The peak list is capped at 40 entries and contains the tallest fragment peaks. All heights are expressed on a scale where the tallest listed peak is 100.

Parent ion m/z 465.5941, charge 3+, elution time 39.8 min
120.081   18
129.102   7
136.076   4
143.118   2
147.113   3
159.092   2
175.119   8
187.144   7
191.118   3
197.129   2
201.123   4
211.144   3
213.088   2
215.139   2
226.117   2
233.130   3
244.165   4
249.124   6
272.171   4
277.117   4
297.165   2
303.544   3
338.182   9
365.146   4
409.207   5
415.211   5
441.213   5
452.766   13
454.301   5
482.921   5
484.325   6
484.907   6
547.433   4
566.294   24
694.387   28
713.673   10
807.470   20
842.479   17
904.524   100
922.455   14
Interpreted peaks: 175.119: y1 +R; 338.182: y2 +Y; 566.294: y4 +VE; 694.387: y5 +K; 807.470: y6 +L; 904.524: y7 +P; 452.766: y7²⁺; 277.117: b2 +FE; 249.124: a2; 187.144: int TL-CO; 197.129: int TL-H2O; 211.144: int LP; 215.139: int TL; 120.081: imm(F); 136.076: imm(Y)
Proposed sequence: FETLPLKVEYR
Conf.: secure
Competing matches: none
PTMs: none; Chemical formula: C66H103N15O18; Precursor mass error: -0.1 ppm; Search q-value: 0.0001; From protein: DUF7912 domain-containing protein (CHLRE_06g290150v5, A0A2K3DQ84); Position in protein: 267-277; Organism: Chlamydomonas reinhardtii; Observed mass: 1393.760 Da

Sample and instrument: Organism of origin: Chlamydomonas reinhardtii. Conditions of this sample: material: cells, membrane-enriched pellet; treatment: UV-B; time: 16 h; medium: High Salt Medium. The proteins were cleaved with trypsin. MS/MS acquired on Q Exactive HF.